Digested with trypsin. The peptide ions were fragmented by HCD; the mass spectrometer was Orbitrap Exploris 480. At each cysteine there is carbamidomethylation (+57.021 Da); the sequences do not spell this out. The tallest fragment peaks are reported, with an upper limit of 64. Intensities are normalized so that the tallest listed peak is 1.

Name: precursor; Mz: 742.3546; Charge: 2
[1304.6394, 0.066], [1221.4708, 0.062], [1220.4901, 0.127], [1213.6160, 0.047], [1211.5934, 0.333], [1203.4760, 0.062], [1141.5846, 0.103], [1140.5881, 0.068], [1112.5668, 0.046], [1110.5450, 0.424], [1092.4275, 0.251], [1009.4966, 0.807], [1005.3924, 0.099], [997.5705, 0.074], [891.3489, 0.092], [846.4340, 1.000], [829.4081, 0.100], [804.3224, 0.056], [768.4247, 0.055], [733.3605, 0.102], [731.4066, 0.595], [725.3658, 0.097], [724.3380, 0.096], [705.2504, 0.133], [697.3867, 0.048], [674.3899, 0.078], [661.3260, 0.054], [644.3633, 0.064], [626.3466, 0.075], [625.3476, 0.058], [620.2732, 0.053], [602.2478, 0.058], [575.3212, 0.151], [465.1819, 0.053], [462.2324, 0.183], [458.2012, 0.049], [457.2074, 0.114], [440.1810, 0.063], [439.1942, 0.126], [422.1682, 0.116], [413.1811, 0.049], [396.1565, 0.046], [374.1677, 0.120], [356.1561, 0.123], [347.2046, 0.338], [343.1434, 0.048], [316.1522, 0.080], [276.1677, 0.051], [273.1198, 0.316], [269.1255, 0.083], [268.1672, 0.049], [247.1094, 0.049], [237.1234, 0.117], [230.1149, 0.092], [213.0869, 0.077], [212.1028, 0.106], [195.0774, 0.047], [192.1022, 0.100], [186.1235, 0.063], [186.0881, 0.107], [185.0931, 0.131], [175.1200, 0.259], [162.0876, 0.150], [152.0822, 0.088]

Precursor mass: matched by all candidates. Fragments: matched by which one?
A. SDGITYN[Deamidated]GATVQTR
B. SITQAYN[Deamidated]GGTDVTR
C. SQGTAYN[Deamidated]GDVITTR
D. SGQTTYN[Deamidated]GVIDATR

D, which is SGQTTYN[Deamidated]GVIDATR. Match counts for b and y ions: 2 for A, 2 for B, 6 for C and 13 for D.

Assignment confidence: almost certain
Peak identities: y1 = 175.1200; GQ internal = 186.0881; QT-H2O internal = 212.1028; QT internal = 230.1149; b3 = 273.1198; y2 = 276.1677; y3 = 347.2046; b4-H2O = 356.1561; b4 = 374.1677; b5-H2O = 457.2074; y4 = 462.2324; y5 = 575.3212; b6-H2O = 620.2732; y12-H2O++ = 661.3260; y6 = 674.3899; y7 = 731.4066; y8-NH3 = 829.4081; y8 = 846.4340; y9 = 1009.4966; y10 = 1110.5450; y11 = 1211.5934